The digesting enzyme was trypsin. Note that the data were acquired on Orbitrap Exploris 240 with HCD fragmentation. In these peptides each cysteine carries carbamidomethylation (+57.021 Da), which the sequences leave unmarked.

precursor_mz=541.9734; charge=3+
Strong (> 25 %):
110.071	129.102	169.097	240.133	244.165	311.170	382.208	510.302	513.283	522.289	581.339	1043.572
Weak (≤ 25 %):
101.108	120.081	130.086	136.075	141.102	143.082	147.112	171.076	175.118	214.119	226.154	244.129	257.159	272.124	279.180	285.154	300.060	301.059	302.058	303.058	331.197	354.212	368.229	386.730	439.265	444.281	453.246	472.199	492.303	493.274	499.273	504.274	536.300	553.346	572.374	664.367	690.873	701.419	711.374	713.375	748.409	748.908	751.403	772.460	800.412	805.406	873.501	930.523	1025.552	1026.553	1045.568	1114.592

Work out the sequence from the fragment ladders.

Precursor (3+) at m/z 541.9734: neutral mass 1622.898 Da.

y series read C-terminus first; origin at water plus a proton (19.018):
y1 147.112: +128.094 = K
y2 244.165: +97.053 = P
y3 331.197: +87.032 = S
y4 444.281: +113.084 = L/I
y5 572.374: +128.093 = K
y6 701.419: +129.045 = E
y7 772.460: +71.041 = A
y8 873.501: +101.041 = T
y9 930.523: +57.022 = G
y10 1043.572: +113.049 = P(+15.99)
y11 1114.592: +71.020 = A
How far from the last y ion to MH+? 509.31 = a gap, not read here

b series (read from the N-terminus; start 1.007, a proton):
b2 226.154: +225.147 = a gap that may be K + P (this step gives no order)
b4 368.229: +142.075 = perhaps A + A
b5 439.265: +71.036 = A
b6 510.302: +71.037 = A
b7 581.339: +71.037 = A
b(n) 751.403: +170.064 = a gap, not read here

So far the sequence reads <gap 225.147><gap 142.075>AAAP(+15.99)GTAEKLSPK, with masses in place of the unread parts. Any L could be I.

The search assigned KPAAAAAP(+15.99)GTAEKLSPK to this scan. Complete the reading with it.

225.147 Da is KP, whose residues add up to 225.148.
142.075 Da is AA, whose residues add up to 142.074.
The peptide's calculated mass is 1622.899 Da.

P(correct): 0.90
Annotation: y1-H2O at 129.102, b7 at 581.339, y10²⁺ at 522.289, y10 at 1043.572, b6 at 510.302, PAA internal at 240.133, y2 at 244.165, PAAAA internal at 382.208, PAAA internal at 311.170, y10-H2O²⁺ at 513.283, PA internal at 169.097, b11-H2O²⁺ at 453.246, y6 at 701.419, y9 at 930.523, AAA internal at 214.119, y7 at 772.460, b2 at 226.154, y5 at 572.374, y3 at 331.197, AA internal at 143.082, b5 at 439.265, AAAA internal at 285.154, y1 at 147.112, PA-CO internal at 141.102, P(+15.99)G internal at 171.076, precursor-NH3³⁺ at 536.300, b6-NH3 at 493.274, y7²⁺ at 386.730, a1 at 101.108, y8 at 873.501, b3-H2O at 279.180, b9 at 751.403, P(+15.99)GT internal at 272.124, y11 at 1114.592, y4 at 444.281, y16²⁺ 13C at 748.908, y1-NH3 at 130.086, b15²⁺ at 690.873, b4 at 368.229, y16³⁺ at 499.273, a7 at 553.346, y14²⁺ at 664.367, y16²⁺ at 748.409, P(+15.99)GTAE internal at 472.199, y10-NH3 at 1026.553, y10-H2O at 1025.552